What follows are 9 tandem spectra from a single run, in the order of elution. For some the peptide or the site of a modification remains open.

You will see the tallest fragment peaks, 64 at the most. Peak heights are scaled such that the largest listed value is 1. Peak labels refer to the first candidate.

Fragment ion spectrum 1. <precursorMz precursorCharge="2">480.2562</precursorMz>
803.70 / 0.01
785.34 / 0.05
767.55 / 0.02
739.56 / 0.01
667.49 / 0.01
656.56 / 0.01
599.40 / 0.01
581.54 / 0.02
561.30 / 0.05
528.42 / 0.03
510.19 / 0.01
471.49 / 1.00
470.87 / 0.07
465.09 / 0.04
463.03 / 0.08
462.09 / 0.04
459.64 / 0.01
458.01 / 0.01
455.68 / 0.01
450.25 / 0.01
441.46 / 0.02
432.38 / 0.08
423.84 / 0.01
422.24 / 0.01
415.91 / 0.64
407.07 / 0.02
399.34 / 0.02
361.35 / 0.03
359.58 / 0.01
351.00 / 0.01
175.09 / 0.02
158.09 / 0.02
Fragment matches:
361.35: y2 +WR
432.38: y3 +A
561.30: y4 +E
415.91: y6(2+) +LR
399.34: b3 +ELR
528.42: b4 +E
785.34: b6 +AW
767.55: b6-H2O
471.49: prec-H2O(2+)
Suggested sequence: ELREAWR
Estimated probability: 0.99

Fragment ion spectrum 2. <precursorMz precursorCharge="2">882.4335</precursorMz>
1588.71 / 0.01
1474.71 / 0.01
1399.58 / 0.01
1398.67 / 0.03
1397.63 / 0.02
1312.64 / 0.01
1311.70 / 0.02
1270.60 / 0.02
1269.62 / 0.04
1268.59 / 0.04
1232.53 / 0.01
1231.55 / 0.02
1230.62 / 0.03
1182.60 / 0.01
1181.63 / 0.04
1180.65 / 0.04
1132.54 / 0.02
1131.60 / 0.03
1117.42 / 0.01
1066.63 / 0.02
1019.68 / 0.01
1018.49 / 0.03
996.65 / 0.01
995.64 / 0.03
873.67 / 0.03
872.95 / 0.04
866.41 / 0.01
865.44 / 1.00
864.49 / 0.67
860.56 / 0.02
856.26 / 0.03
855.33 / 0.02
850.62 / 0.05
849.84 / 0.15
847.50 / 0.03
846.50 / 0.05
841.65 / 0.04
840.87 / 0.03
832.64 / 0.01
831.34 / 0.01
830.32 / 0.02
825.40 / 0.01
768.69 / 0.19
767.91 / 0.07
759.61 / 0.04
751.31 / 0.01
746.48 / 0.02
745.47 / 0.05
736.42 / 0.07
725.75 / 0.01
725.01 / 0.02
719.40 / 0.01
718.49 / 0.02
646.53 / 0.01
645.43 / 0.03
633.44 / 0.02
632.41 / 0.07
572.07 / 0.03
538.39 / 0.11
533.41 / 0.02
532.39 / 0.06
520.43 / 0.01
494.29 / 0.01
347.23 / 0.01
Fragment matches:
632.41: y6
745.47: y7 +L
995.64: y9 +LH
1180.65: y11 +NA
1311.70: y12 +M
725.01: y13(2+) +H
768.69: y14(2+) +S
759.61: y14-H2O(2+)
864.49: b8-H2O
865.44: b8-NH3 or y8-NH3
873.67: prec-H2O(2+)
633.44: y6 isotope
746.48: y7 isotope
996.65: y9 isotope
1181.63: y11 isotope
1312.64: y12 isotope
Suggested sequence: LN[+0.9840]SHMNALHLGSQANR
Estimated probability: 0.35
Also possible: LNSHMNALHLGSQANR with an M+1 precursor (0.15); LNSHMN[+0.9840]ALHLGSQANR (0.10)

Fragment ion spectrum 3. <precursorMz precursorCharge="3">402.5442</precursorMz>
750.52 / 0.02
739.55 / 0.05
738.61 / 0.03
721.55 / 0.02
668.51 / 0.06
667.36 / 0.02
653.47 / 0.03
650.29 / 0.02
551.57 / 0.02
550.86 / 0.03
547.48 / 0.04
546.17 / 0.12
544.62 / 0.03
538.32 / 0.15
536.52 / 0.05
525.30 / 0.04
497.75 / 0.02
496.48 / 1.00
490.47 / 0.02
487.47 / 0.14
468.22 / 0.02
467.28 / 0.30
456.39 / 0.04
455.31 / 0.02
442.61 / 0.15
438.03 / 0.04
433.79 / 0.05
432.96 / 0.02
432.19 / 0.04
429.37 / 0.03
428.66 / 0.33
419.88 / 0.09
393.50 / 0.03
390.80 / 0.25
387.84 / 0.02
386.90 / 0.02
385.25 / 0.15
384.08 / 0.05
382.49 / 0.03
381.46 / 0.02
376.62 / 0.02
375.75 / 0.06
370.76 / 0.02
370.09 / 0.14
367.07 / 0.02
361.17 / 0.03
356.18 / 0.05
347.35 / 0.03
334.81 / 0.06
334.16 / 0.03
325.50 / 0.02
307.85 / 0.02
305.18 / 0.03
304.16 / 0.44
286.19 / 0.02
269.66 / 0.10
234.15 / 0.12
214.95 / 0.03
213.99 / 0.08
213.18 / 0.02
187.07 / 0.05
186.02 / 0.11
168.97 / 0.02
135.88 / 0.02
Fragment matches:
304.16: y2 +ER
467.28: y3 +Y
234.15: y3(2+)
538.32: y4 +A
269.66: y4(2+)
653.47: y5 +D
375.75: y6(2+) +P
496.48: y8(2+) +KL
546.17: y9(2+) +V
456.39: b4
668.51: b6 +PD
334.81: b6(2+)
739.55: b7 +A
370.09: b7(2+)
286.19: y2-H2O
487.47: y8-H2O(2+)
468.22: y3 isotope
Suggested sequence: N[+0.9840]VKLPDAYER
Estimated probability: 0.90

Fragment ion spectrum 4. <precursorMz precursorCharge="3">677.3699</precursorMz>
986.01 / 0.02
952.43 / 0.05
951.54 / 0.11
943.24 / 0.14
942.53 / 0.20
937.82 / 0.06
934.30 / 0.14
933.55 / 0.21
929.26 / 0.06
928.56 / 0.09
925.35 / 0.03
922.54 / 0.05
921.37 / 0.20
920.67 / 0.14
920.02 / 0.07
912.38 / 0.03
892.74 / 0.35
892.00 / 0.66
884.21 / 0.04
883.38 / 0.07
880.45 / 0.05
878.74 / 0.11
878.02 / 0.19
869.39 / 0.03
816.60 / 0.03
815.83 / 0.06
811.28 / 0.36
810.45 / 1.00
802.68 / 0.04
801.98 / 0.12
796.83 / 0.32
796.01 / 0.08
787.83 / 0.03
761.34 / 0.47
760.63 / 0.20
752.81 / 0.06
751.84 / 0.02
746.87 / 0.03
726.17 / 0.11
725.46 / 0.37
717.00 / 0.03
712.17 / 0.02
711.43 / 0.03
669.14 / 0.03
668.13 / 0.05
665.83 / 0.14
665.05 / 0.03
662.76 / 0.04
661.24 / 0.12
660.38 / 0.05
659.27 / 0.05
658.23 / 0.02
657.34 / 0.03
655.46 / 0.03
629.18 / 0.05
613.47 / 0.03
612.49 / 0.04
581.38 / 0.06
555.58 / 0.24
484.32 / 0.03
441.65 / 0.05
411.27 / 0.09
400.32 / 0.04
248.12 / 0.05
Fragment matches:
248.12: y2 +TK
411.27: y3 +Y
921.37: y8
726.17: b6
555.58: b9(2+) +RVQ
661.24: b11(2+) +PN
725.46: b12(2+) +E
761.34: b13(2+) +A
810.45: b14(2+) +V
892.00: b15(2+) +Y
942.53: b16(2+) +T
928.56: y16-H2O(2+)
933.55: b16-H2O(2+)
922.54: y8 isotope
Suggested sequence: RN[+0.9840]ELVIRVQPNEAVYTK
Estimated probability: 0.50
Also possible: RNELVIRVQ[+0.9840]PNEAVYTK (0.10)
The fragments leave the site open.

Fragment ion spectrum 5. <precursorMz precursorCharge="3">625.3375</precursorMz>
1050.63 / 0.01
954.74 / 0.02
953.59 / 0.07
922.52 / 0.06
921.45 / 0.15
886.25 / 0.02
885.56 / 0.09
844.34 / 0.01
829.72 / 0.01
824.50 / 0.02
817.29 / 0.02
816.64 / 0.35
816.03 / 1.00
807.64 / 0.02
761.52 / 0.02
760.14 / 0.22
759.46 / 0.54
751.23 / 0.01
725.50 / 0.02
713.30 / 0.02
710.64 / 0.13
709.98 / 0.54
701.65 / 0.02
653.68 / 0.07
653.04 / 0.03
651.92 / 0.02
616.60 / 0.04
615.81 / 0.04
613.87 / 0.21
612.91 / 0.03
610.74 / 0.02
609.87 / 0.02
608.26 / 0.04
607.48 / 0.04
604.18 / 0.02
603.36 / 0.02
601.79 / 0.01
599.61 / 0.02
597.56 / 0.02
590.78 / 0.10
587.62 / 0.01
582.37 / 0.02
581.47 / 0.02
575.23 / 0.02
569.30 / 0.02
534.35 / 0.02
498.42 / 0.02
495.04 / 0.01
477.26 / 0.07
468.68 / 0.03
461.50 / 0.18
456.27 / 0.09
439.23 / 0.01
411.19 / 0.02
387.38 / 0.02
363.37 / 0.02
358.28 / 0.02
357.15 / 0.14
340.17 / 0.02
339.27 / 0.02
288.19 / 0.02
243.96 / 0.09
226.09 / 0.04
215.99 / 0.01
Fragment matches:
411.19: y3 +YTK
921.45: y8
461.50: y8(2+)
653.68: y11(2+) +RVQ[+0.9840]
709.98: y12(2+) +I
759.46: y13(2+) +V
816.03: y14(2+) +L
243.96: b2 +NE
357.15: b3 +L
456.27: b4 +V
725.50: b6 +IR
953.59: b8 +VQ[+0.9840]
477.26: b8(2+)
226.09: b2-H2O
358.28: b3 isotope
922.52: y8 isotope
954.74: b8 isotope
Suggested sequence: NELVIRVQ[+0.9840]PNEAVYTK
Estimated probability: 0.95

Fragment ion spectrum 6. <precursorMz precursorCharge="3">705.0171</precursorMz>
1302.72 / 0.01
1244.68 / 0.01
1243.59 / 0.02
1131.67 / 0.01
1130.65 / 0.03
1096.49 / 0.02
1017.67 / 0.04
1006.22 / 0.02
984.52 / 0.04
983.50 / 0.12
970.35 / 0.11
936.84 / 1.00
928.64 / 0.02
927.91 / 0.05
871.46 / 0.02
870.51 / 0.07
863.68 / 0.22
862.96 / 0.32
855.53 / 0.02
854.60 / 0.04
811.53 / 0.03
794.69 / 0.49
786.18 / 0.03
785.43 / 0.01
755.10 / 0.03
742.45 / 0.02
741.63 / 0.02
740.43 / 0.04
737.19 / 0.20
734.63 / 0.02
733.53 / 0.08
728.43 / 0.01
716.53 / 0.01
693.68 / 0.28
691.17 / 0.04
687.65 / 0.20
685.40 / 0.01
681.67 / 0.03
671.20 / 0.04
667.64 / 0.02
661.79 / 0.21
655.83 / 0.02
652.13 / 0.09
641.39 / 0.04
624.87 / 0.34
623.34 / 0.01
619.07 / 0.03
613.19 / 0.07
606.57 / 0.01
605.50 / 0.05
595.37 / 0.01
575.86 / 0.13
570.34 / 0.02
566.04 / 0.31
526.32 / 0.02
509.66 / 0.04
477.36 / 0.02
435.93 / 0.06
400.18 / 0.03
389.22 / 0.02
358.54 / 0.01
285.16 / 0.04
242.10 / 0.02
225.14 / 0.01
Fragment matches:
605.50: y4
733.53: y5 +Q
870.51: y6 +H
435.93: y6(2+)
1017.67: y7 +F
1130.65: y8 +I
566.04: y8(2+)
1302.72: y10 +GD
652.13: y10(2+)
687.65: y11(2+) +A
737.19: y12(2+) +V
794.69: y13(2+) +D
862.96: y14(2+) +H
575.86: y14(3+)
936.84: y15(2+) +F
624.87: y15(3+)
667.64: y16(3+) +Q
242.10: b2 +LQ
389.22: b3 +F
526.32: b4 +H
641.39: b5 +D
740.43: b6 +V
811.53: b7 +A
983.50: b9 +GD
1096.49: b10 +I
1243.59: b11 +F
691.17: b12(2+) +H
755.10: b13(2+) +Q
970.35: b16(2+) +QC[+71.0371]K
661.79: y16-H2O(3+) or y16-NH3(3+)
606.57: y4 isotope
734.63: y5 isotope
741.63: b6 isotope
871.46: y6 isotope
984.52: b9 isotope
1131.67: y8 isotope
1244.68: b11 isotope
Suggested sequence: LQFHDVAGDIFHQQC[+71.0371]KR
Estimated probability: 0.70

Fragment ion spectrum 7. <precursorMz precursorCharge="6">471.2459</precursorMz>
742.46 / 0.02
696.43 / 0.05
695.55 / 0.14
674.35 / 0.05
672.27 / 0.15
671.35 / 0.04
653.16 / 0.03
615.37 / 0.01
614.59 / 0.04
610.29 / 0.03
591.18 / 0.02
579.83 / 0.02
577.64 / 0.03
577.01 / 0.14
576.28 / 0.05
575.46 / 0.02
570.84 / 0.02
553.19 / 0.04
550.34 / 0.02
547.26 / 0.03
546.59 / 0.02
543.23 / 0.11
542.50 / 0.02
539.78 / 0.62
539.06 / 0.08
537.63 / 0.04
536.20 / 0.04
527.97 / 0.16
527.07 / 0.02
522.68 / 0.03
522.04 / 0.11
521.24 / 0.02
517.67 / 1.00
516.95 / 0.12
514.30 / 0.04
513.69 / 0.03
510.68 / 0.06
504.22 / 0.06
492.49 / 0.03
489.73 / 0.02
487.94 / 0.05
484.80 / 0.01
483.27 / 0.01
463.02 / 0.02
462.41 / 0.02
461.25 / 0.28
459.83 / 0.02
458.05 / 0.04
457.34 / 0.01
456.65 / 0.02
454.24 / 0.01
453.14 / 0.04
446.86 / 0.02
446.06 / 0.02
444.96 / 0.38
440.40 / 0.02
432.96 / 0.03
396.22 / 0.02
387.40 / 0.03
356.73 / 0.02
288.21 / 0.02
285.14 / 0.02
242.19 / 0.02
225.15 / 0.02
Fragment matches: no ion series assigned
Suggested sequence: no confident match

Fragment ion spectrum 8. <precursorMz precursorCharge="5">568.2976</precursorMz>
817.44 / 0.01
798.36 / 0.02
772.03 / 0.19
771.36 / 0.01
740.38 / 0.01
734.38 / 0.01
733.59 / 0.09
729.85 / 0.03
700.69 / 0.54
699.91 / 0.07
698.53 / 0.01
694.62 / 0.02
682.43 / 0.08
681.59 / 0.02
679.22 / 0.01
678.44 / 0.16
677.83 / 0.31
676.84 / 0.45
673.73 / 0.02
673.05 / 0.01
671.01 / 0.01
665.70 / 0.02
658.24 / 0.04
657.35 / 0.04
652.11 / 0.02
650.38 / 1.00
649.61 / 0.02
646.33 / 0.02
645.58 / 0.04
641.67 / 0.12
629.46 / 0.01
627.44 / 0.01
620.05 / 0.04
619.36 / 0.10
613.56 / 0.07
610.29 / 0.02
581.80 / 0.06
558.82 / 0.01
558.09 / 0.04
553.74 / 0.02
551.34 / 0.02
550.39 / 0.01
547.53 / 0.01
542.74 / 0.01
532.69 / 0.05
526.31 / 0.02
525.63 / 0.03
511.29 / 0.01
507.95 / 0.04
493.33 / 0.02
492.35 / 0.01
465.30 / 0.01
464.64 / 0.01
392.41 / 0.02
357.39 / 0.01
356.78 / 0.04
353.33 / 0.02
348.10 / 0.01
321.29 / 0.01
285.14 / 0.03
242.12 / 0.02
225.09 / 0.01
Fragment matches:
619.36: y14(3+)
676.84: y16(3+) +GD
526.31: b4
Suggested sequence: LQFHDVAGDIFHQQC[+57.0215]KRNE[+14.0157]LVIR
Estimated probability: 0.30
Also possible: LQFHDVAGDIFHQQC[+57.0215]K[+14.0157]RNELVIR (0.25); LQFHDVAGDIFHQQC[+57.0215]KR[+14.0157]NELVIR (0.20); LQFHDVAGD[+14.0157]IFHQQC[+57.0215]KRNELVIR (0.05)
The fragments leave the site open.

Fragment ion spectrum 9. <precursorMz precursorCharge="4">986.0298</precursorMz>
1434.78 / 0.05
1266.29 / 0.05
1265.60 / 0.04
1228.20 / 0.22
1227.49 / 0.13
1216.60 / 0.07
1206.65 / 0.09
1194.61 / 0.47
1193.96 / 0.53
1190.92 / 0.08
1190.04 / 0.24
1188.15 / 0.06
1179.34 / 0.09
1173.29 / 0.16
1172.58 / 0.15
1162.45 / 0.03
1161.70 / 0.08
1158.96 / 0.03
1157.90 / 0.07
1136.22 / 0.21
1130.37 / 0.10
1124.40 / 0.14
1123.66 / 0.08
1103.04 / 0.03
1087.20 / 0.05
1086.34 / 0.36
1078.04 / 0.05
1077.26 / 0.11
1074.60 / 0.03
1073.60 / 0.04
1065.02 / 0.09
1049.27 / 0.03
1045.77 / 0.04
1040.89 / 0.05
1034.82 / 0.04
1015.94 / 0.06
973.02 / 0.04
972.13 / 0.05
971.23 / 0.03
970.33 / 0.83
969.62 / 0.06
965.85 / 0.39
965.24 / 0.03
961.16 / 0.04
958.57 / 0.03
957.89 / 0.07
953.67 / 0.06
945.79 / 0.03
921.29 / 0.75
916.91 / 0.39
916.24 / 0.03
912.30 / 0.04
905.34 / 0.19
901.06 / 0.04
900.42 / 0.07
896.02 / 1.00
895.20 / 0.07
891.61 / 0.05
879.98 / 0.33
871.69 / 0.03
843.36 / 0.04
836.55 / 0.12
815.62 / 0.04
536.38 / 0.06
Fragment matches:
536.38: y4
972.13: y17(2+)
1077.26: y19(2+) +PI
1190.04: y21(2+) +PK
836.55: y22(3+) +K
916.91: y24(3+) +LE
1086.34: y28(3+)
1161.70: y30(3+) +LL
1193.96: y31(3+) +P
1227.49: y32(3+) +T
1434.78: b12
Suggested sequence: IFTPLLHQIELEKPKPIPYIYGSRGPTEADELM[+15.9949]K with an M+1 precursor
Estimated probability: 0.80

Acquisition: Sample origin: Homo sapiens. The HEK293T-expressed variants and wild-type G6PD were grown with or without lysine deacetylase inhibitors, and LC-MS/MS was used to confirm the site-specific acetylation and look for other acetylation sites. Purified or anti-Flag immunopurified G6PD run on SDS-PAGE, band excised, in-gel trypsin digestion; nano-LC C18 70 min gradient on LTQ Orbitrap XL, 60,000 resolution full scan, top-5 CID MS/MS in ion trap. Proteins were cut into peptides with trypsin. Fragmentation used: CID. Fragments were measured at unit resolution, so match them within 0.5 m/z.